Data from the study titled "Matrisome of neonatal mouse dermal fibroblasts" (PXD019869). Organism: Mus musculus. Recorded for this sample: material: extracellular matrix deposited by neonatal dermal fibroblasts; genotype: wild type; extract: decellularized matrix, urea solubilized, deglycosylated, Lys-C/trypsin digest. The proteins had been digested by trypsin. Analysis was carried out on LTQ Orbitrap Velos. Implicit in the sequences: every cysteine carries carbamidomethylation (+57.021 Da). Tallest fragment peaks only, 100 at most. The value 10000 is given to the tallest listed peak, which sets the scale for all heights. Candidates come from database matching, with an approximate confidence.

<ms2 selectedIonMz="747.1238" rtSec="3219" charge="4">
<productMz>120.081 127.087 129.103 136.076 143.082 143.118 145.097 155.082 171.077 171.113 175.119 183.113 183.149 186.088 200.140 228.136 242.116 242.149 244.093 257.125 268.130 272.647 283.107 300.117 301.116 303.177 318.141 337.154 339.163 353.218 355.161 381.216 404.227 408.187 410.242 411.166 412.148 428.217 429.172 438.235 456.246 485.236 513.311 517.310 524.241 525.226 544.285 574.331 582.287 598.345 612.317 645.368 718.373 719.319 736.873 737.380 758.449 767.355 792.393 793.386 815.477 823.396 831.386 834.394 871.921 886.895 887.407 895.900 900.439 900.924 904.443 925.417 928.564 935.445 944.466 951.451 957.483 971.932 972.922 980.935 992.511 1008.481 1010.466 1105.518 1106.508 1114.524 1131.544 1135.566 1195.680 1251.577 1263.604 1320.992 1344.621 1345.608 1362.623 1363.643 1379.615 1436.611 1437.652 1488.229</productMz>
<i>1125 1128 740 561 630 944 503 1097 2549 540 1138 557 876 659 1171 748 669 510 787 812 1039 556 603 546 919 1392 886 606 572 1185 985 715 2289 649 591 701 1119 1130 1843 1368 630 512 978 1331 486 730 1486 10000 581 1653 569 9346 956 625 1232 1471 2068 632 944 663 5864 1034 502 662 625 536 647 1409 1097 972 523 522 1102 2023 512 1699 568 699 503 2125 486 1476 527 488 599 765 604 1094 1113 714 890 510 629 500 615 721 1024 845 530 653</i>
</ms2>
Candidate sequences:
#1 GDAGQP[Oxidation]GEKGPP[Oxidation]GAQGPP[Oxidation]GSP[Oxidation]GPLGIAGLTGAR: 0.60
Precursor neutral mass: 2984.466 Da
Assignments: int. GP-CO = 127.087; int. P[Oxidation]G-CO = 143.082; int. LG-CO = 143.118; int. GP = 155.082; int. P[Oxidation]G = 171.077; int. LG = 171.113; y(1)+ = 175.119; int. GQ = 186.088; int. QP[Oxidation] = 242.116; int. GIA = 242.149; b(3)+ = 244.093; int. AGQ = 257.125; int. GPP[Oxidation] = 268.130; b(4)-H2O+ = 283.107; int. P[Oxidation]GE = 300.117; b(4)+ = 301.116; y(3)+ = 303.177; int. PP[Oxidation]GS = 355.161; int. P[Oxidation]GPL = 381.216; y(4)+ = 404.227; b(5)-H2O+ = 411.166; b(5)-NH3+ = 412.148; int. P[Oxidation]GEK = 428.217; b(5)+ = 429.172; int. P[Oxidation]GPLG = 438.235; int. P[Oxidation]GEKG = 485.236; y(11)++ = 513.311; y(5)+ = 517.310; y(6)+ = 574.331; int. P[Oxidation]GEKGP = 582.287; y(13)++ = 598.345; y(7)+ = 645.368; y(16)-NH3++ = 718.373; y(8)+ = 758.449; b(17)++ = 767.355; y(9)+ = 815.477; b(20)-H2O++ = 886.895; b(20)++ = 895.900; y(10)+ = 928.564; b(22)-H2O++ = 971.932; b(22)++ = 980.935; b(11)+ = 1010.466; b(25)-H2O++ = 1105.518; b(25)++ = 1114.524; y(13)+ = 1195.680; b(14)+ = 1251.577; b(15)+ = 1379.615